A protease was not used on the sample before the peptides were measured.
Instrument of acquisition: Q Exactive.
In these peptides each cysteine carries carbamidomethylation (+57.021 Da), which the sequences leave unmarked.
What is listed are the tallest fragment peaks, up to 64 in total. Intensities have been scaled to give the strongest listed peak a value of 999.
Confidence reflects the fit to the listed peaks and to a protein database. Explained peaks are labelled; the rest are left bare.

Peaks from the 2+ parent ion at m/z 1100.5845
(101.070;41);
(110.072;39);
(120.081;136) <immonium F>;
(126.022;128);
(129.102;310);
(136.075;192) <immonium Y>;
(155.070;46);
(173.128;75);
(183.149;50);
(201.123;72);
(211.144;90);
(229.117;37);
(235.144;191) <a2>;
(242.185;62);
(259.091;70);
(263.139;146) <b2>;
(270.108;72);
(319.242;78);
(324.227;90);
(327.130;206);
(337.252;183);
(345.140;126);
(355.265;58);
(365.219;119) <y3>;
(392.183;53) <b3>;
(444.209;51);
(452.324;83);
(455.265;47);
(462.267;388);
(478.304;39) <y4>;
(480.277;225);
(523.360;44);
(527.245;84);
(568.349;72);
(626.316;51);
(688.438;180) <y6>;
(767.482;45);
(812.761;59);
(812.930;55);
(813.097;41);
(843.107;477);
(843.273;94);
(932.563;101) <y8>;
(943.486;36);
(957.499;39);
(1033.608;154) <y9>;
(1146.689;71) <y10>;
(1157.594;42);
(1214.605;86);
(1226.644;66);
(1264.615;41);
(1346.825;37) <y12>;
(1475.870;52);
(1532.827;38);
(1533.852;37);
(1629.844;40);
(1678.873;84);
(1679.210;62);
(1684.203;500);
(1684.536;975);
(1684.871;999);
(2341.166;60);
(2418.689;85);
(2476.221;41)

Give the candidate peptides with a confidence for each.
- YVEEFDASLLTPFPLLKAF - firm

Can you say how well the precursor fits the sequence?
Theoretical m/z 1100.5825; mass error +1.9 ppm.